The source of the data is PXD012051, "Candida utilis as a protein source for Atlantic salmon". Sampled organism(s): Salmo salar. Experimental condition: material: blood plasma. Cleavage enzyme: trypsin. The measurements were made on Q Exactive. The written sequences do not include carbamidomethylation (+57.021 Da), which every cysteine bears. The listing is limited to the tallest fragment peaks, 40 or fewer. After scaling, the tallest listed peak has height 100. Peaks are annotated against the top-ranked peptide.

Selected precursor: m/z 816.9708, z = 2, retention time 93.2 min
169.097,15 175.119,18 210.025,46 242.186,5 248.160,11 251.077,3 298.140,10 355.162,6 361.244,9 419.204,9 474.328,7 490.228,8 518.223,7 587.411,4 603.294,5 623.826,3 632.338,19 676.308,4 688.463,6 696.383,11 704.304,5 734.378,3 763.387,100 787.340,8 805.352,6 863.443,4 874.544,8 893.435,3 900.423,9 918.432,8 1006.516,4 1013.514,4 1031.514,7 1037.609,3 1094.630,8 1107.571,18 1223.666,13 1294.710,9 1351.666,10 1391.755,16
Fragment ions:
y2	248.16
y3	361.24
y4	474.33
y5	587.41
y6	688.46
y7	874.54
y8	1037.61
y9	1094.63
y10	1223.67
y11	1294.71
y12	1391.76
y12²⁺	696.38
b2	242.19
int. PAE	298.14
int. PAEG	355.16
int. PAEGY	518.22
int. PAEGYW	704.30
Possible identities:
1. LKPAEGYWTIILTK: high
Formula: C79H125N17O20 | Monoisotopic mass: 1631.9287 Da | Precursor mass error: -1.0 ppm | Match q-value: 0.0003 | From protein: Leucine-rich repeat-containing protein DDB_G0290503 isoform X1 (LOC106569441, A0ABM3CUI0) | Protein positions: 2223-2236 | Precursor neutral mass: 1631.927 Da